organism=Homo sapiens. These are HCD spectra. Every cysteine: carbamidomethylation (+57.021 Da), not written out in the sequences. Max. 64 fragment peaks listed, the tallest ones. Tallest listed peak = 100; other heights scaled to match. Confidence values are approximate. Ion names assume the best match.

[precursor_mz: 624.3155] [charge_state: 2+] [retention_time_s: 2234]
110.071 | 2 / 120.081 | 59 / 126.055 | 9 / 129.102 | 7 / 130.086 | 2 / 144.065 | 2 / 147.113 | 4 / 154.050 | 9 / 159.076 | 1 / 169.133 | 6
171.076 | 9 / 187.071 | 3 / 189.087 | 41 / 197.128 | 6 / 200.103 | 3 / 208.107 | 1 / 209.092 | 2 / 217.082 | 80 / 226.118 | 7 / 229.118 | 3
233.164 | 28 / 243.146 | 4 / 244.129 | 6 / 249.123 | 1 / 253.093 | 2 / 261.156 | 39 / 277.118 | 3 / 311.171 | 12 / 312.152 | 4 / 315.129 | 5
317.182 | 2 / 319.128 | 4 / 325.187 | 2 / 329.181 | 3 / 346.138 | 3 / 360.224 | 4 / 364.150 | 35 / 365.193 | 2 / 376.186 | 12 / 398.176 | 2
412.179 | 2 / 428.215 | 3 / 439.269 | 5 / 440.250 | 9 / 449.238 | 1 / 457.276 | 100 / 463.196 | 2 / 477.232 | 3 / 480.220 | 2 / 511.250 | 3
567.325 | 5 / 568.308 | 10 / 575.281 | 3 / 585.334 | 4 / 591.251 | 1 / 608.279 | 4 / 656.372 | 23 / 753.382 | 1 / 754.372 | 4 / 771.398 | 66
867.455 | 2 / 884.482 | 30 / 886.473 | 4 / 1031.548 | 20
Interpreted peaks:
147.113,y1
261.156,y2
360.224,y3
457.276,y4
585.334,y5
656.372,y6
771.398,y7
884.482,y8
1031.548,y9
217.082,b2
364.150,b3
477.232,b4
129.102,y1-H2O
130.086,y1-NH3
243.146,y2-H2O
244.129,y2-NH3
440.250,y4-NH3
568.308,y5-NH3
753.382,y7-H2O
754.372,y7-NH3
867.455,y8-NH3
346.138,b3-H2O
189.087,a2
449.238,a4
159.076,DA-CO internal
169.133,PV-CO internal
187.071,DA internal
197.128,PV internal
200.103,AQ internal
226.118,QP internal
229.118,LD internal
249.123,EF-CO internal
277.118,EF internal
311.171,PVN internal
315.129,DAQ internal
325.187,QPV internal
376.186,FLD internal
412.179,DAQP internal
428.215,LDAQ internal
120.081,immonium F
Shortlist:
#1 SEFLDAQPVNK	very high, 99%
Modifications: none
Chemical formula: C55H86N14O19
Precursor error: -2.3 ppm
Share of listed intensity explained: 85%
Bonds covered: 9 of 10
Protein: Hexokinase-3 (HK3, P52790)
Residues: 148-158
Precursor neutral mass: 1246.616 Da
Order not fixed by the main ion series: S1-E2